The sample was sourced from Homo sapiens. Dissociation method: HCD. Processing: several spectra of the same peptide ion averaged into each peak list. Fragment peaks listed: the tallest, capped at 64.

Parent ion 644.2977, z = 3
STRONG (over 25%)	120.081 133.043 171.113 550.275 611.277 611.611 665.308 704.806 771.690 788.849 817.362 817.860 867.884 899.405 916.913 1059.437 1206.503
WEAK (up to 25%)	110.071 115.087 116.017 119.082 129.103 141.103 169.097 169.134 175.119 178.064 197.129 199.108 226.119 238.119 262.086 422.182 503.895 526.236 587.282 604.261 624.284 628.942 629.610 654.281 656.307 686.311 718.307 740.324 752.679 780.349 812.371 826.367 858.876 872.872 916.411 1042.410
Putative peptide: VPTGPATTFC[Carbamidomethyl]SFDKSC[Carbamidomethyl]R [99%]
Modifications: carbamidomethylation on C10 and carbamidomethylation on C16
Protein: Keratin-associated protein 3-1 (KRTAP3-1, Q9BYR8)
Stretches of unproven order: S15-C16
Fragment assignments: y14++ isotope at 817.860; y14++ at 817.362; y16+++ isotope at 611.611; y15++ at 867.884; y16+++ at 611.277; y13++ at 788.849; y8 at 1059.437; immonium F at 120.081; y7 at 899.405; immonium C(cam) at 133.043; y4 at 550.275; y11++ at 704.806; y9 at 1206.503; y16++ isotope at 916.913; y5 at 665.308; int. PT-CO at 171.113; y16++ at 916.411; b2 at 197.129; y1 at 175.119; y12++ at 740.324; int. PT at 199.108; y6 at 812.371; a2 at 169.134; y10++ at 654.281; y3 at 422.182; y15-H2O++ at 858.876; int. GPA at 226.119; int. PA at 169.097; y8-NH3 at 1042.410; int. PA-CO at 141.103